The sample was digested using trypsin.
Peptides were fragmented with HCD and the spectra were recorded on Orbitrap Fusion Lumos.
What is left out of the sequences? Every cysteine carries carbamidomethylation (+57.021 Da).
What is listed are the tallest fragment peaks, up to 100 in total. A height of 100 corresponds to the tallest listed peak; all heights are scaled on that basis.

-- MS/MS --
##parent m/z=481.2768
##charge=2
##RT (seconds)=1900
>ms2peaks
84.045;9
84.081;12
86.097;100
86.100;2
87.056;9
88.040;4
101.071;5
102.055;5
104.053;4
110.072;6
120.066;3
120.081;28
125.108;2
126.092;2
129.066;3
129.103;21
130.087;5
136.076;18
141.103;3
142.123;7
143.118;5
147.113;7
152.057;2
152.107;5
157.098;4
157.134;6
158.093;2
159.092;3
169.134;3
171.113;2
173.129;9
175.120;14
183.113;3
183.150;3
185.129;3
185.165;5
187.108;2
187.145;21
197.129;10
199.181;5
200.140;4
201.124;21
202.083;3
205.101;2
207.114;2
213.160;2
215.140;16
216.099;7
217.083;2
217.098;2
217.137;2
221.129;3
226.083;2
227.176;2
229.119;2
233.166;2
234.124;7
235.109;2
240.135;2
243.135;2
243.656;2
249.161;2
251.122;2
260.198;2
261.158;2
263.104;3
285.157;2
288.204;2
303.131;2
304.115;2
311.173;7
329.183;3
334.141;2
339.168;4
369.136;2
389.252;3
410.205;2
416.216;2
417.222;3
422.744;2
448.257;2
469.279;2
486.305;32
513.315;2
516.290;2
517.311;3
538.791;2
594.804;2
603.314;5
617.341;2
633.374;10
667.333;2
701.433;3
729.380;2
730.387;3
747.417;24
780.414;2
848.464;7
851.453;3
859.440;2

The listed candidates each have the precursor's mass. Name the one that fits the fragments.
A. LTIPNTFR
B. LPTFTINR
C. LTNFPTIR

LTNFPTIR (C). b and y ions matched: 4 for A, 2 for B and 10 for C.

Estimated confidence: 99%
Matched peaks: 86.10 (imm(L/I)); 87.06 (imm(N)); 120.08 (imm(F)); 158.09 (y1-NH3); 175.12 (y1); 187.15 (a2); 197.13 (b2-H2O); 215.14 (b2); 216.10 (internal TN); 243.66 (y4 2+); 288.20 (y2); 311.17 (b3-H2O); 329.18 (b3); 389.25 (y3); 469.28 (y4-NH3); 486.31 (y4); 633.37 (y5); 730.39 (y6-NH3); 747.42 (y6); 848.46 (y7)